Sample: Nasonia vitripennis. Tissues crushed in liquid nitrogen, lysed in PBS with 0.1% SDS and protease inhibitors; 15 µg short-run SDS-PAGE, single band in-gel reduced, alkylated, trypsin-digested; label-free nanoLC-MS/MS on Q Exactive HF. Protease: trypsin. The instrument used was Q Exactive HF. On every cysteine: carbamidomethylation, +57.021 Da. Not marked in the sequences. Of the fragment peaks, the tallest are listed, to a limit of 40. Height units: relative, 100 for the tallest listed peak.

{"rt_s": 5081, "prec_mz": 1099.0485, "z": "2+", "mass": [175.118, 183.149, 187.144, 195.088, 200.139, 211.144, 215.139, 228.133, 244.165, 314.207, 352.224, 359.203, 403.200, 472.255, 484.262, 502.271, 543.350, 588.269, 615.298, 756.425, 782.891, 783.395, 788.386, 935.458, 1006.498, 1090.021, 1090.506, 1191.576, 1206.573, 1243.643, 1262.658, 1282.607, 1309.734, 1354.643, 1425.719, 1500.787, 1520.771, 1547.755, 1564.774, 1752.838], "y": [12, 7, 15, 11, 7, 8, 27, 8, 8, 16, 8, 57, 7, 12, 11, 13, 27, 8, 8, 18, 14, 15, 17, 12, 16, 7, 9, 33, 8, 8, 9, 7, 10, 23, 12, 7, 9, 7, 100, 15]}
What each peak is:
mz,ion
175.118,y1 +R
359.203,y3 +PS
588.269,y5 +ND
788.386,y7 +SL
935.458,y8 +F
1354.643,y12
1564.774,y14 +PL
782.891,y14++
1752.838,y16 +GM
215.139,b2 +TL
314.207,b3 +V
502.271,b5 +MG
1006.498,b9
1191.576,b11 +GQ
1547.755,y14-NH3
484.262,b5-H2O
615.298,b6-H2O
187.144,a2
183.149,internal PL-CO
200.139,internal LN-CO
211.144,internal PL
228.133,internal LN
783.395,y14++ iso1
Match: TLVMGMPLYGQAFSLNDPSR
Confidence: 99%
Could also be: -
Modifications: none
Chemical formula: C97H153N25O29S2
Calculated mass: 2196.0707 Da
Error: +5.3 ppm
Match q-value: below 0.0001
Observed mass: 2196.082 Da
Stretches of unproven order: T1-L2, P7-L8, G10-Q11, S14-L15, N16-D17, P18-S19